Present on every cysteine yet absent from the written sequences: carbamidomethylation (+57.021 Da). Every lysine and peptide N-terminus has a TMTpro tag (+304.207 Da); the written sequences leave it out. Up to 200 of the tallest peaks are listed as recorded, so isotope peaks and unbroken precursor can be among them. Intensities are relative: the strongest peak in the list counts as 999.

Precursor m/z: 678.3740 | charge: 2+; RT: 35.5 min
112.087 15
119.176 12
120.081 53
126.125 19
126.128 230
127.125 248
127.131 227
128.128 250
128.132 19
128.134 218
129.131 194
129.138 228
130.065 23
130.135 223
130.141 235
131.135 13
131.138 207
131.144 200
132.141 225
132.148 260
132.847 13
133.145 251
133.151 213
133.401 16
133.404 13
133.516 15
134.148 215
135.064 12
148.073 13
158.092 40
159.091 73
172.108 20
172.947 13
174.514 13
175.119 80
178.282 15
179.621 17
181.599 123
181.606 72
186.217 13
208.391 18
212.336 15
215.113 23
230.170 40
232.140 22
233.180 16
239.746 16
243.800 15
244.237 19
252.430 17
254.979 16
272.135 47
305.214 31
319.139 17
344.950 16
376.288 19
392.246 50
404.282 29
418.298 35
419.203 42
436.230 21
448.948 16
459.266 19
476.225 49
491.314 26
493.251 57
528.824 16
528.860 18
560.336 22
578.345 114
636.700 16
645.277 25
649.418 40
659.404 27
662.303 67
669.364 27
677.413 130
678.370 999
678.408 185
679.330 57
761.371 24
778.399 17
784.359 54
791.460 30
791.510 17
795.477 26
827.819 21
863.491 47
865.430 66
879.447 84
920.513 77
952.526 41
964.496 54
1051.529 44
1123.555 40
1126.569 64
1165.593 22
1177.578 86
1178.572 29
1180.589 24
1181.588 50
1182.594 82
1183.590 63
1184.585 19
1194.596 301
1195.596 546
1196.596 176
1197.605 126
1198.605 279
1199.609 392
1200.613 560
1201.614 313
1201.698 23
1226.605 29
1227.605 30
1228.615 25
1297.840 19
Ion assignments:
m/z 175.119: y1 +R
m/z 232.140: y2 +G
m/z 436.230: y4 +FG
m/z 493.251: y5 +G
m/z 778.399: y7 +VW
m/z 865.430: y8 +S
m/z 964.496: y9 +V
m/z 392.246: b1 +S
m/z 491.314: b2 +V
m/z 578.345: b3 +S
m/z 863.491: b5 +VW
m/z 920.513: b6 +G
m/z 158.092: y1-NH3
m/z 215.113: y2-NH3
m/z 272.135: y3-NH3
m/z 419.203: y4-NH3
m/z 476.225: y5-NH3
m/z 662.303: y6-NH3
m/z 761.371: y7-NH3
m/z 560.336: b3-H2O
m/z 659.404: b4-H2O
m/z 669.364: precursor-H2O++
m/z 678.370: precursor++
m/z 319.139: GFGG internal
m/z 112.087: immonium R-NH3
m/z 120.081: immonium F
m/z 159.091: immonium W
m/z 305.214: cleaved tag
m/z 126.125: reporter ion
m/z 126.128: reporter ion
m/z 127.125: reporter ion
m/z 127.131: reporter ion
m/z 128.128: reporter ion
m/z 128.132: reporter ion
m/z 128.134: reporter ion
m/z 129.131: reporter ion
m/z 129.138: reporter ion
m/z 130.135: reporter ion
m/z 130.141: reporter ion
m/z 131.135: reporter ion
m/z 131.138: reporter ion
m/z 131.144: reporter ion
m/z 132.141: reporter ion
m/z 132.148: reporter ion
m/z 133.145: reporter ion
m/z 133.151: reporter ion
m/z 134.148: reporter ion
Possible peptides:
* SVSVWGFGGR - confident, 99%
Modified residues: only the fixed ones; Molecular formula: C56[13C]7H95N15[15N]2O16; Matched intensity: 55%; Backbone bonds with an ion: 7 of 9; Species: Mus musculus

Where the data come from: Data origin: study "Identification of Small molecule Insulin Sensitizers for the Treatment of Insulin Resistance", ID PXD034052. Sample species: Mus musculus. Recorded for this sample: multiplex: pooled TMTpro-16plex channels of mixed experimental conditions. Proteolytic enzyme: trypsin. How were the spectra acquired? On Orbitrap Eclipse, using HCD.